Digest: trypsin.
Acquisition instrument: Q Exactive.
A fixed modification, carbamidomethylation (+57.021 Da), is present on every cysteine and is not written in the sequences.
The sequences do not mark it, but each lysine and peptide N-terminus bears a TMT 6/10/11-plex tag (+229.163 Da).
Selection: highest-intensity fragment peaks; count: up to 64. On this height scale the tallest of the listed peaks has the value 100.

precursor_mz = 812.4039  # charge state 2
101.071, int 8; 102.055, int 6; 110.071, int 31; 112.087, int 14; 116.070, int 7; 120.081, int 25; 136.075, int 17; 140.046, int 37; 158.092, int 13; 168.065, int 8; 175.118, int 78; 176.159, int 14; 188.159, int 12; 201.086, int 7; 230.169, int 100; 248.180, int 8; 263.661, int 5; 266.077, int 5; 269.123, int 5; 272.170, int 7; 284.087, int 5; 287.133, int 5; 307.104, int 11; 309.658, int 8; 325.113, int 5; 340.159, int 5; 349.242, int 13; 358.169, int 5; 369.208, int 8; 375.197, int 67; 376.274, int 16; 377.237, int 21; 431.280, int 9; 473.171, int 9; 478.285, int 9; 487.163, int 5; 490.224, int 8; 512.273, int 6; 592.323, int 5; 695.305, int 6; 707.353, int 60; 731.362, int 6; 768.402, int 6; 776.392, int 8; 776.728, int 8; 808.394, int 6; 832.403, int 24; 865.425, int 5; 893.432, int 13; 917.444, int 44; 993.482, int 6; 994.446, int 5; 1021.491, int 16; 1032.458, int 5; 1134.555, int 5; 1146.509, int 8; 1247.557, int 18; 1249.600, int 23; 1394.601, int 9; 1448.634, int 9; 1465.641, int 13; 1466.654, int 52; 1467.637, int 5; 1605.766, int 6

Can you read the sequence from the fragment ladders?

Precursor m/z 812.4039, charge 2+, neutral mass 1622.793 Da.

Reading the y ions from the C-terminus, with water plus a proton (19.018) as the start:
y1 175.118: +156.100 = R
y3 375.197: +200.079 = maybe A + E; order not shown
y4 490.224: +115.027 = D
y6 731.362: +241.138 = maybe L/I + Q; order not shown
y7 917.444: +186.082 = W
y9 1146.509: +229.065 = maybe D + N; order not shown
y10 1247.557: +101.048 = T
From the final y ion to the full peptide (MH+): 376.24 = F with the terminal +229.16

Start at 1.007 (a proton) and follow the b series from the N-terminus:
b1 377.237: +376.230 = F with the terminal +229.16
b2 478.285: +101.048 = T
b3 592.323: +114.038 = N
b4 707.353: +115.030 = D
b5 893.432: +186.079 = W
b6 1021.491: +128.059 = Q
b8 1249.600: +228.109 = maybe D + L/I, or E + V, or M + P; order not shown
(MH+ - H2O) less the final b ion: 356.19 = an unresolved gap

Given the precursor mass, the b ion at 1021.491 and the y ion at 490.224 break bonds that are 113.09 apart: L/I

Putting the steps together: FTNDWQLD[200.079]R. This is not a full sequence. Any L could be I.

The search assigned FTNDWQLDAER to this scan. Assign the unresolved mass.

Gap 200.079 -> AE (200.080)
The peptide's calculated mass is 1622.789 Da.

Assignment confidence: 99%
Peaks accounted for: 101.07 = Q immonium, 102.06 = E immonium, 112.09 = R-NH3 immonium, 120.08 = F immonium, 158.09 = y1-NH3, 175.12 = y1, 201.09 = int. AE, 230.17 = tag ion, 287.13 = y2-NH3, 349.24 = a1, 358.17 = y3-NH3, 375.20 = y3, 377.24 = b1, 478.29 = b2, 490.22 = y4, 592.32 = b3, 707.35 = b4, 731.36 = y6, 893.43 = b5, 917.44 = y7, 1021.49 = b6, 1146.51 = y9, 1247.56 = y10, 1249.60 = b8